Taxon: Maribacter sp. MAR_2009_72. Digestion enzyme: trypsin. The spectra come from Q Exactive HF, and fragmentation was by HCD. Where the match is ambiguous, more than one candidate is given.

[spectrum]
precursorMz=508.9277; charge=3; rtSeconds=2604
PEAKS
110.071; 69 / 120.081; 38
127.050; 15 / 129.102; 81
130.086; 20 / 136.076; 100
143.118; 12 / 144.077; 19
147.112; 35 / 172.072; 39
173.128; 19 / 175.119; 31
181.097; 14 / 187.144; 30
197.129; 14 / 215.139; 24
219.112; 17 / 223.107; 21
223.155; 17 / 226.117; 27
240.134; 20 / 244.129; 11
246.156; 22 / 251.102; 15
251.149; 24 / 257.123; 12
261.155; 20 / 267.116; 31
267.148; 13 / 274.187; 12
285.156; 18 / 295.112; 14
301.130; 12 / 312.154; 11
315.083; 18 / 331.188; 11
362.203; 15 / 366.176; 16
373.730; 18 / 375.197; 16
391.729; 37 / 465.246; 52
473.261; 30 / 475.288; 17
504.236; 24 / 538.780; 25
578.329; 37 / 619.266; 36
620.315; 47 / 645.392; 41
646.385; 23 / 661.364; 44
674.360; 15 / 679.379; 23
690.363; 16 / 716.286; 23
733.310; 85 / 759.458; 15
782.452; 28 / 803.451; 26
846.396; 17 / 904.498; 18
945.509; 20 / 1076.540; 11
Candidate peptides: {"HIDVITINDEEAR": "50%", "HIDVLTINDEEAR": "50%"}
Observed mass: 1523.761 Da
Peak identities (best match):
imm. H: 110.071
y1+: 175.119
a2+: 223.155
y2+: 246.156
b2+: 251.149
y5-H2O++: 301.130
b6-H2O++: 331.188
b3+: 366.176
y3+: 375.197
b4+: 465.246
y4+: 504.236
b5+: 578.329
y5+: 619.266
b6-H2O+: 661.364
b6+: 679.379
y6-NH3+: 716.286
y6+: 733.310
y7+: 846.396
Likely interfering peptide: NGLYMYHGILTNK (3+, m/z 508.59): y1+ 147.112, b2+ 172.072, y2+ 261.155, b3+ 285.156, y3+ 362.203, y4+ 475.288, y6+ 645.392, y7+ 782.452, y8+ 945.509